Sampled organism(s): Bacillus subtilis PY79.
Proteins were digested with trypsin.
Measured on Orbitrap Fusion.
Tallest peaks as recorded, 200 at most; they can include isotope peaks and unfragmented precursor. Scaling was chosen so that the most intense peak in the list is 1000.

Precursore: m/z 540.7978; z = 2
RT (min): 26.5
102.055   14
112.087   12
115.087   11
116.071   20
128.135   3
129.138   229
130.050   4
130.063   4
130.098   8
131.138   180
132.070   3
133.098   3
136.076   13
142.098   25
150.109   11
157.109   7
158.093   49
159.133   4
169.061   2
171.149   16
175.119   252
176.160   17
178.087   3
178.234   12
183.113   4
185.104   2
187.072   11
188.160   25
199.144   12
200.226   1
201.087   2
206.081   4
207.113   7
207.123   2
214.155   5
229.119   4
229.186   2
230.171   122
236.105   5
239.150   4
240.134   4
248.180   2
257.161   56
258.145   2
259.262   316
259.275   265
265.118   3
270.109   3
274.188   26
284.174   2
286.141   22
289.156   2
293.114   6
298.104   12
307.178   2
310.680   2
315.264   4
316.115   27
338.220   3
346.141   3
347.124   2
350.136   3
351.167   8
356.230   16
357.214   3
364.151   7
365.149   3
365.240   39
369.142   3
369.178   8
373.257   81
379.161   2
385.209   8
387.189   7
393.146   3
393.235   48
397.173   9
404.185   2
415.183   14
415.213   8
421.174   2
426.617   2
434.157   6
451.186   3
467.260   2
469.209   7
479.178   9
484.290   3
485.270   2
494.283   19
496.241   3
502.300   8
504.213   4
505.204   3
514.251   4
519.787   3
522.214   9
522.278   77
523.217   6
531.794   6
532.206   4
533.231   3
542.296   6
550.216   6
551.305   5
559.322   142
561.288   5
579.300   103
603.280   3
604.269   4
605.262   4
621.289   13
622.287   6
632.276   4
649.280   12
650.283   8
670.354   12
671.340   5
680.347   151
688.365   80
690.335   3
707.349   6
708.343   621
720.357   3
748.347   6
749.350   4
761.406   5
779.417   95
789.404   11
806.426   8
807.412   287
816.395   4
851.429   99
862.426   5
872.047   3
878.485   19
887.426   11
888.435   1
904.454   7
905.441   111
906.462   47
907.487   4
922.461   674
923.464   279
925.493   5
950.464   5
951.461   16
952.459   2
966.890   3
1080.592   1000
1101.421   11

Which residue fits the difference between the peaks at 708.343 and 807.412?
The match is valine (V): gap 99.069, residue mass 99.068.

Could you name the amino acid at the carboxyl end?
R, arginine.

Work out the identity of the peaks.
102.055 (immonium E), 112.087 (immonium R-17), 128.135 (reporter), 129.138 (reporter), 131.138 (reporter), 136.076 (immonium Y), 157.109 (y1-18), 158.093 (y1-17), 175.119 (y1), 230.171 (whole tag), 257.161 (y2-17), 274.188 (y2), 286.141 (internal-GEV), 298.104 (internal-EGE-18), 316.115 (internal-EGE), 356.230 (y3-17), 365.240 (a1), 373.257 (y3), 385.209 (internal-GEVV), 393.235 (b1), 415.183 (internal-EGEV), 484.290 (y4-18), 485.270 (y4-17), 494.283 (a2), 502.300 (y4), 522.278 (b2), 531.794 (precursor-18^2), 551.305 (a3), 559.322 (y5), 561.288 (b3-18), 579.300 (b3), 670.354 (y6-18), 671.340 (y6-17), 680.347 (a4), 688.365 (y6), 690.335 (b4-18), 708.343 (b4), 779.417 (a5), 789.404 (b5-18), 807.412 (b5), 1080.592 (precursor)

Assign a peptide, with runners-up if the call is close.
(+229.16)-YEGEVVR
Confidence: 99%